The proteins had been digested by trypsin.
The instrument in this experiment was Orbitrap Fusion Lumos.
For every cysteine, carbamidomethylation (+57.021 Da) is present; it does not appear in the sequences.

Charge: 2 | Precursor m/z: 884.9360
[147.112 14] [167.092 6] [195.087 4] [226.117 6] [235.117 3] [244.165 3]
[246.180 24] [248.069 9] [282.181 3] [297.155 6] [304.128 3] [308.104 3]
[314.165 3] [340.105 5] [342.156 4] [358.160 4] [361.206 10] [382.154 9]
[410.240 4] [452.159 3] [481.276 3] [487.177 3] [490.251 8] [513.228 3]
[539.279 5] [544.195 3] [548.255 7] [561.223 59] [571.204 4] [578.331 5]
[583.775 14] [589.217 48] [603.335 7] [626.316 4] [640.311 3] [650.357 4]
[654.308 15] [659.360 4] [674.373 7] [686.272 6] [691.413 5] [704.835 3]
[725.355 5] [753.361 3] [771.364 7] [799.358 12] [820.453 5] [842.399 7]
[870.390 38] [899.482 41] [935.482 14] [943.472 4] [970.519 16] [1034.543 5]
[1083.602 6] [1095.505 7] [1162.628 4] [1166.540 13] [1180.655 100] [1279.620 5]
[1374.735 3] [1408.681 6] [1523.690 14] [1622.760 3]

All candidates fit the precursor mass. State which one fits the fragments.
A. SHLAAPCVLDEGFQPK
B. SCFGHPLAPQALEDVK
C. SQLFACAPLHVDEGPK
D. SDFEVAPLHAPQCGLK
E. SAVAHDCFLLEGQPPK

Answer: B (SCFGHPLAPQALEDVK).

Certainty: 99%
Interpreted peaks: 147.112 is y1, 246.180 is y2, 361.206 is y3, 490.251 is y4, 603.335 is y5, 674.373 is y6, 899.482 is y8, 970.519 is y9, 1083.602 is y10, 1180.655 is y11, 659.360 is y12^2, 1374.735 is y13, 248.069 is b2, 452.159 is b4, 589.217 is b5, 686.272 is b6, 799.358 is b7, 870.390 is b8, 1095.505 is b10, 548.255 is b10^2, 1166.540 is b11, 583.775 is b11^2, 1279.620 is b12, 640.311 is b12^2, 1408.681 is b13, 704.835 is b13^2, 1523.690 is b14, 1622.760 is b15, 650.357 is y12-H2O^2, 571.204 is b5-H2O, 561.223 is a5, 771.364 is a7, 842.399 is a8, 167.092 is int. GH-CO, 195.087 is int. GH, 226.117 is int. PQ, 235.117 is int. HP, 282.181 is int. PLA, 297.155 is int. APQ, 308.104 is int. CF, 342.156 is int. FGH, 358.160 is int. LED, 410.240 is int. LAPQ, 539.279 is int. PQALE, 578.331 is int. PLAPQA, 654.308 is int. PQALED